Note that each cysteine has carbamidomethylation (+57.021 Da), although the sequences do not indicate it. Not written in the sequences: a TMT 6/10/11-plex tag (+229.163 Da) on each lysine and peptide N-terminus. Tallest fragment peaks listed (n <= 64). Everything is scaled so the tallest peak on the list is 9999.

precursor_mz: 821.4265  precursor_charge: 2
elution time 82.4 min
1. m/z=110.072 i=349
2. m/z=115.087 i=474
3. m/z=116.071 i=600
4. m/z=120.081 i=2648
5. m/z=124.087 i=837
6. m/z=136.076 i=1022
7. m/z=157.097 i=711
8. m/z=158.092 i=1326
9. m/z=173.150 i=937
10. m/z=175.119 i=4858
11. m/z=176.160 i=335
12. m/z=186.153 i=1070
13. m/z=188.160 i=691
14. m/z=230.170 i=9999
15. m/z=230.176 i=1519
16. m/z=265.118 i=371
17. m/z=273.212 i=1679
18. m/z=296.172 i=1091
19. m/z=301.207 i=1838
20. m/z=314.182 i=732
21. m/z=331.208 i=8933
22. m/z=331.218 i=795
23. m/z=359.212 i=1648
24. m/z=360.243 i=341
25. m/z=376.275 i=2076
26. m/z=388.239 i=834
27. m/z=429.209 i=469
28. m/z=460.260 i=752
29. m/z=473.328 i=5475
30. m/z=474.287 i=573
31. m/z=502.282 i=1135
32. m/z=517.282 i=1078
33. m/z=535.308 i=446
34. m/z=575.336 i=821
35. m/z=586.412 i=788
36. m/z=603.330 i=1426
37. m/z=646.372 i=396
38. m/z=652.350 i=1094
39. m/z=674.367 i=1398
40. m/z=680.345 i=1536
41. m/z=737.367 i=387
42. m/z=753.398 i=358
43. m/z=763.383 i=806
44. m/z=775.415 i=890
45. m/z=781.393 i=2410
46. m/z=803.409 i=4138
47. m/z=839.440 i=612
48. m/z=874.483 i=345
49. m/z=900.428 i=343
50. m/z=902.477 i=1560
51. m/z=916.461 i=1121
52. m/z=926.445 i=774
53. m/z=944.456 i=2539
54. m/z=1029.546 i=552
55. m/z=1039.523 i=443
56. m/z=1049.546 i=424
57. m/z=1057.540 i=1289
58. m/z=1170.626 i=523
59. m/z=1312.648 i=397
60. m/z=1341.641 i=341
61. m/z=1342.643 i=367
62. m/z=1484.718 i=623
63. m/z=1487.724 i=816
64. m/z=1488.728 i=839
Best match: ASNTAEVFFDGVR
Assignment confidence: confident, 99%
PTMs: only the fixed ones | Calculated monoisotopic mass: 1640.8361 Da | Bonds covered: 10 of 12 | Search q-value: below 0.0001 | Organism: Homo sapiens | Precursor neutral mass: 1640.838 Da
Annotated peaks: y(1) 175.119 | y(3) 331.208 | y(7) 839.440 | y(9) 1039.523 | y(12) 1341.641 | b(1) 301.207 | b(2) 388.239 | b(3) 502.282 | b(4) 603.330 | b(5) 674.367 | b(6) 803.409 | b(7) 902.477 | b(8) 1049.546 | y(1)-NH3 158.092 | y(3)-NH3 314.182 | y(4)-NH3 429.209 | a(1) 273.212 | a(2) 360.243 | a(3) 474.287 | a(4) 575.336 | a(5) 646.372 | a(6) 775.415 | a(7) 874.483 | internal-GV 157.097 | Imm-F 120.081 | tag ion 230.170 | y(12) 13C 1342.643

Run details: The sample derives from Homo sapiens. Recorded for this sample: run type: fraction series; material: cells; fraction: 4. Peptides were produced with trypsin as the protease. Measured on Q Exactive HF (HCD).